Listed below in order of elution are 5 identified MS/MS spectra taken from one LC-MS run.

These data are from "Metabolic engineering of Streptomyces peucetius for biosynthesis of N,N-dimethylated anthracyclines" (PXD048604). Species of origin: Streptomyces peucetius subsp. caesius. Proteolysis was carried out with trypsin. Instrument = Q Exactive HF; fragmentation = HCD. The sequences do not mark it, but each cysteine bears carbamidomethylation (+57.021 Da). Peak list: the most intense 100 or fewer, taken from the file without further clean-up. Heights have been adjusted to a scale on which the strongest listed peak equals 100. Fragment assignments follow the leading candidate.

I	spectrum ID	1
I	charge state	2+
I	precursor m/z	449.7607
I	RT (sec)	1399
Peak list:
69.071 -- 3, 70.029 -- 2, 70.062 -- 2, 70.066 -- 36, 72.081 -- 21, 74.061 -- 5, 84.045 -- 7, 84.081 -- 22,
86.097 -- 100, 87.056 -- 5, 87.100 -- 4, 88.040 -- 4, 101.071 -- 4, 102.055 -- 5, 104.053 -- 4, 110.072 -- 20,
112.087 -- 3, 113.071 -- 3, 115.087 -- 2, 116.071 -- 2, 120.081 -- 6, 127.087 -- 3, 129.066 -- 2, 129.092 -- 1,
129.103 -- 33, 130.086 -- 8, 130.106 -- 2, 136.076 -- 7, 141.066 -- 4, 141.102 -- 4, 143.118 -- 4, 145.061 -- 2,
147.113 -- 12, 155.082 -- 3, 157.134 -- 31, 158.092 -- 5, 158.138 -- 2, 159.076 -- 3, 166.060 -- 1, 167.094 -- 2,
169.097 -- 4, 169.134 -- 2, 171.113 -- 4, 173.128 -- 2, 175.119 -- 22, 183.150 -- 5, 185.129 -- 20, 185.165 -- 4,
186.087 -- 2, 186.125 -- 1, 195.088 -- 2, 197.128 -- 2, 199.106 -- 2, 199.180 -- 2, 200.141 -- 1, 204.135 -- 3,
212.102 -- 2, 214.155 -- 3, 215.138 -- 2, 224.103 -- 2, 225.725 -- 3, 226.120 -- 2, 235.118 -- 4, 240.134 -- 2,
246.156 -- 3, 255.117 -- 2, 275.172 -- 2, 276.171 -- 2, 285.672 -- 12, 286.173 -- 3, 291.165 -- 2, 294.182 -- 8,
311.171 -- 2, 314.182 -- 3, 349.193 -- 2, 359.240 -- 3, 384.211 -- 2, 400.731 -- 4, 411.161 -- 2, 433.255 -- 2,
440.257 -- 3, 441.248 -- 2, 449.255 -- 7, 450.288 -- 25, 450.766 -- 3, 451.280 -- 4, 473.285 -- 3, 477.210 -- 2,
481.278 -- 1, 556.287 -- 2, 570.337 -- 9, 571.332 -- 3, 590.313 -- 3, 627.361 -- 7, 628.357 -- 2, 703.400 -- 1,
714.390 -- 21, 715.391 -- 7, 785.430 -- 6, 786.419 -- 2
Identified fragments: 175.119: y1, 246.156: y2, 359.240: y3, 473.285: y4, 570.337: y5, 285.672: y5²⁺, 627.361: y6, 314.182: y6²⁺, 714.390: y7, 785.430: y8, 185.129: b2, 158.092: y1-NH3, 384.211: y8-H2O²⁺, 311.171: b4-H2O, 157.134: a2, 441.248: prec-NH3²⁺, 127.087: internal-GP-CO, 141.066: internal-AS-H2O, 145.061: internal-SG, 155.082: internal-GP, 159.076: internal-AS, 212.102: internal-PN, 70.066: immonium P, 86.097: immonium L/I, 87.056: immonium N, 112.087: immonium R-NH3, 87.100: immonium L/I iso1, 158.138: a2 iso1, 286.173: y5²⁺ iso1, 715.391: y7 iso1
Matches:
1. IASGPNIAR	99%
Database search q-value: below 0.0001

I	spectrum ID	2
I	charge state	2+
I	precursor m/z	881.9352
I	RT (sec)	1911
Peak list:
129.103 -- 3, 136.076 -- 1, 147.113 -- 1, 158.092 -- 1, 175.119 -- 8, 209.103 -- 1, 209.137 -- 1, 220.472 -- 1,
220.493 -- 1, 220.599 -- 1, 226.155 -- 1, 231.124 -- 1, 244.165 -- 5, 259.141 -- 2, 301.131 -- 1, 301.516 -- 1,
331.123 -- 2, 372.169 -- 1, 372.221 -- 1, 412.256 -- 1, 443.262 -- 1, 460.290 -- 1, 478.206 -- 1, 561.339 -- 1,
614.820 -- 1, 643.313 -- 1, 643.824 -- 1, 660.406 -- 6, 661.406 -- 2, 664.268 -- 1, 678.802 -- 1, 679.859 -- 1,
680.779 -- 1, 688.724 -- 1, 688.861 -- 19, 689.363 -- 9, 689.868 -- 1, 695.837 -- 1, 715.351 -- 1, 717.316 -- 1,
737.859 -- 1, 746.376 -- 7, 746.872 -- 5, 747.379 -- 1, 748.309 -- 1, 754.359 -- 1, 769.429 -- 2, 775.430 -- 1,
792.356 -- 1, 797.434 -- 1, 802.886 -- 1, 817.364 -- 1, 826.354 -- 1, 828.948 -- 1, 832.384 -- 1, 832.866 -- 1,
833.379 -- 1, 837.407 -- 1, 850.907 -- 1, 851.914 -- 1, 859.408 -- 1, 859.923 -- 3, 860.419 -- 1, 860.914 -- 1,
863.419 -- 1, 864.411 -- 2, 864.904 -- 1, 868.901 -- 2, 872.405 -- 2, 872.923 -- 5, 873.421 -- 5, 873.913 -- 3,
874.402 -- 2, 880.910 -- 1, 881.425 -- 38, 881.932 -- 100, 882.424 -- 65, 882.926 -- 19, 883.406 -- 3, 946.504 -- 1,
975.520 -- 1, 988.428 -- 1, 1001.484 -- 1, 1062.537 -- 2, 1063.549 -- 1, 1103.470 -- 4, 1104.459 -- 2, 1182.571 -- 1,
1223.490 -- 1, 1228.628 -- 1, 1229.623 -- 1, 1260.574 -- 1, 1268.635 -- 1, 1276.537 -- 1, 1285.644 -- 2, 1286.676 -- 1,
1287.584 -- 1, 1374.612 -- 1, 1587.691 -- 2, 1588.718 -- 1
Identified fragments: 175.119: y1, 460.290: y4, 561.339: y5, 660.406: y6, 775.430: y7, 975.520: y9, 1062.537: y10, 688.861: y13²⁺, 746.376: y14²⁺, 832.384: y16²⁺, 859.408: b9, 988.428: b10, 1103.470: b11, 1374.612: b14, 1588.718: b16, 158.092: y1-NH3, 259.141: y2-NH3, 372.221: y3-NH3, 443.262: y4-NH3, 679.859: y13-H2O²⁺, 737.859: y14-NH3²⁺, 678.802: b14-H2O²⁺, 129.103: a2, 872.923: prec-H2O²⁺, 881.932: prec²⁺, 661.406: y6 iso1, 689.363: y13²⁺ iso1, 689.868: y13²⁺ iso2, 746.872: y14²⁺ iso1, 747.379: y14²⁺ iso2, 873.421: prec-H2O²⁺ iso1, 1063.549: y10 iso1
Matches:
1. VGDDGTRSAEDVTALTR	99%
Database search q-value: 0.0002

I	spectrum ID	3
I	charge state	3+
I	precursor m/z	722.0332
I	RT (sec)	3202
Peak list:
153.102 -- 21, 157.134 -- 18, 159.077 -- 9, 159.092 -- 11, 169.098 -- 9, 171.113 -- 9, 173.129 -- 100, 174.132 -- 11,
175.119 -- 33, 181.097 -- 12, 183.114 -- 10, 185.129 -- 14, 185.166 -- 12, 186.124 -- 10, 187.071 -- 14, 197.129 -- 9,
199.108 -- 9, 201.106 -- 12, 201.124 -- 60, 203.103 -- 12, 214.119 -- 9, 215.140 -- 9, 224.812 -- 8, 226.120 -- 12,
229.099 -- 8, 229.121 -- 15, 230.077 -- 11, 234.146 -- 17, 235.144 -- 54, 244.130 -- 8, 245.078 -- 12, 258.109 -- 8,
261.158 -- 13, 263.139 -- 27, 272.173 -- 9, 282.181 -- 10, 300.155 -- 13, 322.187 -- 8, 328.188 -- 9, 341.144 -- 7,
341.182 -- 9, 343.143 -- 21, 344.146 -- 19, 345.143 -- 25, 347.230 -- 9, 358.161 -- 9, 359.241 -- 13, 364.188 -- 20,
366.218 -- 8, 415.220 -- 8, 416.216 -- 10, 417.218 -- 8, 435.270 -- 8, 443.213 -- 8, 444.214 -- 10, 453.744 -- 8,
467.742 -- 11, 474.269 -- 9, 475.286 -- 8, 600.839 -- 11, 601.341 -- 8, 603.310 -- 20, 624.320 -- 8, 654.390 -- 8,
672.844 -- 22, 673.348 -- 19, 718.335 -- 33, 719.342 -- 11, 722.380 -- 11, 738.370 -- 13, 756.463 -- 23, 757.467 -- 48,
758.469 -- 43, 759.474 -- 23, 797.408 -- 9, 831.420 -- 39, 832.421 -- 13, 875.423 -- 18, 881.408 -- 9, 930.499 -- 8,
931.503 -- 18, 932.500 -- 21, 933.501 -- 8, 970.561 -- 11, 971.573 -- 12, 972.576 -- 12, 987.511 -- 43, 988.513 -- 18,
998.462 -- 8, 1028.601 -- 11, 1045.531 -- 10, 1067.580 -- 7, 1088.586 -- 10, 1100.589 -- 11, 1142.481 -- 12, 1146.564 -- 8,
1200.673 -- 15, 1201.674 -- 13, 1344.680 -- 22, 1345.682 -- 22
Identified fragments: 234.146: y2, 347.230: y3, 738.370: y6, 875.423: y7, 1045.531: y9, 624.320: y11²⁺, 1344.680: y12, 672.844: y12²⁺, 201.124: b2, 364.188: b3, 183.114: b2-H2O, 173.129: a2, 300.155: internal-PTT, 328.188: internal-VLD, 358.161: internal-LDE, 174.132: a2 iso1, 673.348: y12²⁺ iso1, 1345.682: y12 iso1
Matches:
1. TVYVLDEPTTGLHFEDISK	99%
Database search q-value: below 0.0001

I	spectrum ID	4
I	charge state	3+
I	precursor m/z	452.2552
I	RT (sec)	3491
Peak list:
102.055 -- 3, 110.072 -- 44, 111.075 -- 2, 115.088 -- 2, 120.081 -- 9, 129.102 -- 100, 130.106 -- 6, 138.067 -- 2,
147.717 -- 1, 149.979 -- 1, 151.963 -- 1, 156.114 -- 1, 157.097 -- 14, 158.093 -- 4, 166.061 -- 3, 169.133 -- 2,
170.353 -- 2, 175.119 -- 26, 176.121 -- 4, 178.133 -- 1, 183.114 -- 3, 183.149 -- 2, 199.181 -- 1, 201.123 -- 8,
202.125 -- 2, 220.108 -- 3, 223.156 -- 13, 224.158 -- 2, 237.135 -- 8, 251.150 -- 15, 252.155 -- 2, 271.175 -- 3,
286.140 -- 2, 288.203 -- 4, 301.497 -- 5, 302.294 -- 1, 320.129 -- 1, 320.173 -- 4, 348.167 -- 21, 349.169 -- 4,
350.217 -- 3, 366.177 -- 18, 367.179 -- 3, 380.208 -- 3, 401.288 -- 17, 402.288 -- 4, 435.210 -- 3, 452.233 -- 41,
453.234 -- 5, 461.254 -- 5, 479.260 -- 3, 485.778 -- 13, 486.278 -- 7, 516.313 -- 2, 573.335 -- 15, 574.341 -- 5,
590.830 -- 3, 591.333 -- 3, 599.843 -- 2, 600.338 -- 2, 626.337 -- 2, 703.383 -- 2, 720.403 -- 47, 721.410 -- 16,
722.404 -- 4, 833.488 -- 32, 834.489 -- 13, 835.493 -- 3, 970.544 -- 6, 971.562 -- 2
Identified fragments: 175.119: y1, 288.203: y2, 401.288: y3, 516.313: y4, 573.335: y5, 720.403: y6, 833.488: y7, 970.544: y8, 485.778: y8²⁺, 157.097: b2, 286.140: b3, 158.093: y1-NH3, 271.175: y2-NH3, 703.383: y6-NH3, 129.102: a2, 223.156: internal-HL-CO, 237.135: internal-VH, 251.150: internal-HL, 348.167: internal-EVH-H2O, 350.217: internal-VHL, 366.177: internal-EVH, 479.260: internal-EVHL, 102.055: immonium E, 110.072: immonium H, 120.081: immonium F, 111.075: immonium H iso1, 130.106: a2 iso1, 176.121: y1 iso1, 224.158: internal-HL-CO iso1, 252.155: internal-HL iso1, 349.169: internal-EVH-H2O iso1, 367.179: internal-EVH iso1, 402.288: y3 iso1, 486.278: y8²⁺ iso1, 574.341: y5 iso1, 721.410: y6 iso1, 834.489: y7 iso1, 835.493: y7 iso2
Matches:
1. GVEVHLFGDLLR	99%
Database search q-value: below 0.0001

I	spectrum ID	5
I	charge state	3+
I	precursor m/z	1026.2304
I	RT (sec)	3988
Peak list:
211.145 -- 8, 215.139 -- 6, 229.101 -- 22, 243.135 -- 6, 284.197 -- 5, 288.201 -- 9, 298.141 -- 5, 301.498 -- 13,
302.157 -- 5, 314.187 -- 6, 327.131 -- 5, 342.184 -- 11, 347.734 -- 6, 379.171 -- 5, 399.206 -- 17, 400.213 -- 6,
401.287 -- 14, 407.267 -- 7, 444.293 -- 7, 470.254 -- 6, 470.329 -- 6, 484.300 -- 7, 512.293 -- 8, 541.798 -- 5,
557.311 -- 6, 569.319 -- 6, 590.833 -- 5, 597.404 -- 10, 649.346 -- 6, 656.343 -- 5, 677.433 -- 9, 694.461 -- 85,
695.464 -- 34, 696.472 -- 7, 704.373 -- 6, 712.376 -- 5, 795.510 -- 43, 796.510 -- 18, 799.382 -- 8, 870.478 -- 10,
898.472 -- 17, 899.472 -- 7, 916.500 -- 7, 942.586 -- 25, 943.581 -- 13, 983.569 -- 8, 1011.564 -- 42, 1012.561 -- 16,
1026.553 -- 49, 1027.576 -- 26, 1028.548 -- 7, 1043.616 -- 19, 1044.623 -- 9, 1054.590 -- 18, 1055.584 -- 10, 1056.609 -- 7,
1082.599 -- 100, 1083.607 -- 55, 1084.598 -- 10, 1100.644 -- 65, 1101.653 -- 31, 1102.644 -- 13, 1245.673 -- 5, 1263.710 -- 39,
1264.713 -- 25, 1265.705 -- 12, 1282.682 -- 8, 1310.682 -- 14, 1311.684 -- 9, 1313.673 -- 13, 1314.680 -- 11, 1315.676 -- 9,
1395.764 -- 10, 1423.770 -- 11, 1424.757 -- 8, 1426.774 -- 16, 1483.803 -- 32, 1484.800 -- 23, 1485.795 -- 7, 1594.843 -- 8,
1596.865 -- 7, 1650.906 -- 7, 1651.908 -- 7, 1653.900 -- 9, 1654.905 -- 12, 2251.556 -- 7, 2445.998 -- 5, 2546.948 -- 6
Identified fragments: 288.201: y2, 401.287: y3, 597.404: y5, 694.461: y6, 347.734: y6²⁺, 795.510: y7, 942.586: y8, 1043.616: y9, 1100.644: y10, 1263.710: y11, 1426.774: y12, 1483.803: y13, 1596.865: y14, 1653.900: y15, 215.139: b2, 557.311: b5, 898.472: b8, 1011.564: b9, 1082.599: b10, 541.798: b10²⁺, 1310.682: b12, 1423.770: b13, 712.376: b13²⁺, 1650.906: b16, 677.433: y6-NH3, 870.478: a8, 983.569: a9, 229.101: internal-PM, 284.197: internal-VLA, 342.184: internal-PMI, 399.206: internal-PMIG, 407.267: internal-PPVI, 512.293: internal-PMIGL, 400.213: internal-PMIG iso1, 695.464: y6 iso1, 696.472: y6 iso2, 796.510: y7 iso1, 899.472: b8 iso1, 1012.561: b9 iso1, 1044.623: y9 iso1, 1083.607: b10 iso1, 1101.653: y10 iso1, 1264.713: y11 iso1, 1311.684: b12 iso1, 1484.800: y13 iso1, 1485.795: y13 iso2, 1651.908: b16 iso1, 1654.905: y15 iso1
Matches:
1. TLADRNQVLAPMIGLGYYGTFTPPVILR	99%
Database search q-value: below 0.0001